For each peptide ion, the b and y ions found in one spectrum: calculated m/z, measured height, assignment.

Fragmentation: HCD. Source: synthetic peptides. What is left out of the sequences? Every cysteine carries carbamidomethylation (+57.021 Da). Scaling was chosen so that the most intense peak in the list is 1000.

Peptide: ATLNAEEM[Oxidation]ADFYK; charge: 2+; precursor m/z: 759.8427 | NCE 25
m/z 147.113 (I 150)(y1) m/z 173.092 (I 270)(b2)
m/z 286.176 (I 60)(b3) m/z 310.176 (I 270)(y2)
m/z 400.219 (I 210)(b4) m/z 457.245 (I 250)(y3)
m/z 471.256 (I 210)(b5) m/z 560.237 (I 60)(y9++)
m/z 572.271 (I 160)(y4) m/z 600.299 (I 60)(b6)
m/z 617.258 (I 240)(y10++) m/z 643.309 (I 190)(y5)
m/z 673.800 (I 530)(y11++) m/z 724.324 (I 90)(y12++)
m/z 729.341 (I 50)(b7) m/z 790.344 (I 260)(y6)
m/z 876.377 (I 40)(b8) m/z 919.387 (I 620)(y7)
m/z 1048.429 (I 1000)(y8) m/z 1062.441 (I 60)(b10)
m/z 1119.466 (I 850)(y9) m/z 1209.509 (I 30)(b11)
m/z 1233.509 (I 940)(y10) m/z 1346.593 (I 220)(y11)
m/z 1372.573 (I 10)(b12)

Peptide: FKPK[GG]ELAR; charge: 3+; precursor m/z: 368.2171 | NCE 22
m/z 175.119 (I 20)(y1) m/z 246.156 (I 40)(y2)
m/z 276.171 (I 100)(b2) m/z 308.184 (I 20)(b4++)
m/z 359.240 (I 70)(y3) m/z 365.714 (I 20)(y5++)
m/z 372.706 (I 10)(b5++) m/z 414.240 (I 1000)(y6++)
m/z 478.288 (I 250)(y7++) m/z 488.283 (I 90)(y4)
m/z 730.421 (I 10)(y5)

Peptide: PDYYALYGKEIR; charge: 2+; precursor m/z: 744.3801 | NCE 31
m/z 175.119 (I 160)(y1) m/z 213.087 (I 1000)(b2)
m/z 288.203 (I 410)(y2) m/z 376.150 (I 880)(b3)
m/z 383.216 (I 10)(y6++) m/z 417.246 (I 80)(y3)
m/z 439.758 (I 20)(y7++) m/z 475.277 (I 60)(y8++)
m/z 539.214 (I 200)(b4) m/z 545.341 (I 70)(y4)
m/z 556.809 (I 90)(y9++) m/z 602.362 (I 620)(y5)
m/z 610.251 (I 290)(b5) m/z 638.340 (I 270)(y10++)
m/z 695.854 (I 120)(y11++) m/z 723.335 (I 160)(b6)
m/z 765.425 (I 860)(y6) m/z 878.509 (I 640)(y7)
m/z 886.398 (I 30)(b7) m/z 949.547 (I 820)(y8)
m/z 1071.515 (I 10)(b9) m/z 1112.610 (I 410)(y9)
m/z 1200.557 (I 50)(b10) m/z 1275.673 (I 180)(y10)
m/z 1313.641 (I 10)(b11) m/z 1390.700 (I 120)(y11)

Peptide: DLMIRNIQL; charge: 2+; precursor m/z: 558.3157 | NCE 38
m/z 132.102 (I 428)(y1) m/z 229.118 (I 971)(b2)
m/z 260.160 (I 57)(y2) m/z 360.159 (I 171)(b3)
m/z 629.344 (I 286)(b5) m/z 643.389 (I 571)(y5)
m/z 743.387 (I 914)(b6) m/z 756.473 (I 829)(y6)
m/z 856.471 (I 343)(b7) m/z 887.513 (I 1000)(y7)
m/z 984.530 (I 200)(b8)

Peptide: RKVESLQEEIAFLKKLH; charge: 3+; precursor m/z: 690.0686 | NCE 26
m/z 156.077 (I 1000)(y1) m/z 269.161 (I 143)(y2)
m/z 393.255 (I 143)(y6++) m/z 397.256 (I 143)(y3)
m/z 428.774 (I 286)(y7++) m/z 485.316 (I 143)(y8++)
m/z 525.351 (I 286)(y4) m/z 550.291 (I 714)(b9++)
m/z 606.833 (I 428)(b10++) m/z 638.435 (I 286)(y5)
m/z 642.351 (I 428)(b11++) m/z 715.886 (I 143)(b12++)
m/z 785.503 (I 428)(y6) m/z 856.540 (I 428)(y7)
m/z 900.523 (I 286)(b15++) m/z 957.065 (I 571)(b16++)
m/z 1099.574 (I 143)(b9)